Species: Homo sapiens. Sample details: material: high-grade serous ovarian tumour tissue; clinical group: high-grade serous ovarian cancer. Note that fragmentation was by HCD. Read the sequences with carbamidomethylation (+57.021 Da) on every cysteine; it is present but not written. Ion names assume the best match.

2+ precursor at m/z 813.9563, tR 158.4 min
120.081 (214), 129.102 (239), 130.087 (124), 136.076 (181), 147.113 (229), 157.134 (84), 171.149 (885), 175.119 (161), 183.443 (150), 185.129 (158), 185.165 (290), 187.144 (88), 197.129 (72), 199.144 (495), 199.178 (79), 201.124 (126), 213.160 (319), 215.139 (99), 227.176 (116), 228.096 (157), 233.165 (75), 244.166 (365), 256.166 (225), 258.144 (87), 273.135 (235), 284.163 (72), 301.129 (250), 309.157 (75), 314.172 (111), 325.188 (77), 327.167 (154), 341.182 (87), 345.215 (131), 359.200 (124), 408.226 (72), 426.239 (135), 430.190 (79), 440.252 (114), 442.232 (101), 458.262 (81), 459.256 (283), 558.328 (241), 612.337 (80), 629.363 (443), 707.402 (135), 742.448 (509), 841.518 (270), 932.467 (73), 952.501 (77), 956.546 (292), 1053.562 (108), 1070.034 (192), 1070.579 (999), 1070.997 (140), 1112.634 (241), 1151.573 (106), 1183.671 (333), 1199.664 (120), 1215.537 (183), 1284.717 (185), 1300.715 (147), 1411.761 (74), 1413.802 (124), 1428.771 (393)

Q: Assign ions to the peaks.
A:
y1 +K	147.113
y2 +P	244.166
y3 +T	345.215
y4 +N	459.256
y5 +V	558.328
y6 +A	629.363
y7 +L	742.448
y8 +V	841.518
y9 +D	956.546
y10 +N	1070.579
y11 +I	1183.671
y12 +T	1284.717
y14 +GS	1428.771
b2 +VV	199.144
b3 +G	256.166
y1-H2O	129.102
y1-NH3	130.087
y4-NH3	442.232
y6-NH3	612.337
y10-NH3	1053.562
b4-H2O	325.188
b5-H2O	426.239
a2	171.149
int. LA-CO	157.134
int. LA	185.129
int. VL-CO	185.165
int. TI-CO	187.144
int. TI-H2O	197.129
int. VL	213.160
int. TI	215.139

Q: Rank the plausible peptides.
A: VVGSTINDVLAVNTPK (confidence 99%)

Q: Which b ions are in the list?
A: b2 and b3.

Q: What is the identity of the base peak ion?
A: The ion observed at m/z 1070.579 is y10. It represents the last 10 residues (NDVLAVNTPK), charge 1+.

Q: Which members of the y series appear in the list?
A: y1, y2, y3, y4, y5, y6, y7, y8, y9, y10, y11, y12 and y14.

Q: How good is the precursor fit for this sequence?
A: Calc. m/z 813.9567, error -0.5 ppm.